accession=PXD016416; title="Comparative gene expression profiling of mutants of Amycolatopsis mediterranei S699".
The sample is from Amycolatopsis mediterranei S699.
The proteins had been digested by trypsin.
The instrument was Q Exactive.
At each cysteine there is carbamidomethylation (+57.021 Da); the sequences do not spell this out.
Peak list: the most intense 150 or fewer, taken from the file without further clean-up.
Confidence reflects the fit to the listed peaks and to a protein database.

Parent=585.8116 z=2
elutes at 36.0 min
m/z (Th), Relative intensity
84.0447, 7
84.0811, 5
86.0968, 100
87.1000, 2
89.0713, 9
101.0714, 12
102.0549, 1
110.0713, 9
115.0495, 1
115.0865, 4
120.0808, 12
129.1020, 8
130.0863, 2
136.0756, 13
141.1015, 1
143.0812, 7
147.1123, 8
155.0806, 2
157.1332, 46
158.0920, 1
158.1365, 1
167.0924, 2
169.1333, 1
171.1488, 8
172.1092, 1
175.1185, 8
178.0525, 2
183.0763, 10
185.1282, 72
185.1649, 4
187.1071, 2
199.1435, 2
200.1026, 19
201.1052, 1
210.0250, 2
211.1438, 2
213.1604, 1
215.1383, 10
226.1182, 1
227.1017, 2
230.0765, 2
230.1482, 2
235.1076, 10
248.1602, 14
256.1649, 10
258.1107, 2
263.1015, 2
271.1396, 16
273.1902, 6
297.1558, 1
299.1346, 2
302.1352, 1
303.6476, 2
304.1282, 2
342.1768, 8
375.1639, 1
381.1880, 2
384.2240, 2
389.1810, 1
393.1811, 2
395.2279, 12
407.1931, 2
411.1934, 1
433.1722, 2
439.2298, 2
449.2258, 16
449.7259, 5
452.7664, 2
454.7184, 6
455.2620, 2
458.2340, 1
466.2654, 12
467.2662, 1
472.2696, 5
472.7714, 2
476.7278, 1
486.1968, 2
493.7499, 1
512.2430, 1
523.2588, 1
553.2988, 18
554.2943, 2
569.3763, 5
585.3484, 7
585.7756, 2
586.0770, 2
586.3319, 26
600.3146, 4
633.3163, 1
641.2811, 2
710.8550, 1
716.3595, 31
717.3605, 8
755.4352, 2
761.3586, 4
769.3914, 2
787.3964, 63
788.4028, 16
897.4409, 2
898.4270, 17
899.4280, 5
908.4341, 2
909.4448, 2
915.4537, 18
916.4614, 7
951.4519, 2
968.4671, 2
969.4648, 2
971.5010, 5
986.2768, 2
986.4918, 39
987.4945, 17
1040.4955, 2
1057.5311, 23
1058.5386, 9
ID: IAAQAYSAFTK 99%
Elemental formula: C54H83N13O16 | Theoretical neutral mass: 1169.6081 Da | Stretches of unproven order: none
Assignments: 86.0968 Imm-L/I; 185.1282 b2; 787.3964 y7; 157.1332 a2; 986.4918 y9; 716.3595 y6; 1057.5311 y10; 200.1026 int. AQ; 553.2988 y5; 915.4537 y8; 898.4270 y8-NH3; 987.4945 y9 13C; 271.1396 int. AAQ; 449.2258 y8-H2O++; 788.4028 y7 13C; 248.1602 y2; 136.0756 Imm-Y; 120.0808 Imm-F; 101.0714 Imm-Q; 466.2654 y4; 395.2279 y3; 256.1649 b3; 235.1076 int. AY; 1058.5386 y10 13C; 129.1020 y1-H2O; 717.3605 y6 13C; 342.1768 int. AAQA; 147.1123 y1; 84.0447 Imm-Q-NH3; 916.4614 y8 13C; 143.0812 int. AA; 899.4280 y8-NH3 13C; 84.0811 Imm-K-NH3; 449.7259 y8-H2O++ 13C; 115.0865 int. AA-CO; 600.3146 b6-H2O; 1040.4955 y10-NH3; 384.2240 b4; 969.4648 y9-NH3; 769.3914 y7-H2O; 87.1000 Imm-L/I 13C; 897.4409 y8-H2O; 407.1931 int. SAFT; 130.0863 y1-NH3; 230.1482 y2-H2O; 455.2620 b5; 458.2340 y8++; 172.1092 int. AQ-CO; 467.2662 y4 13C; 158.1365 a2 13C; 493.7499 y9++; 201.1052 int. AQ 13C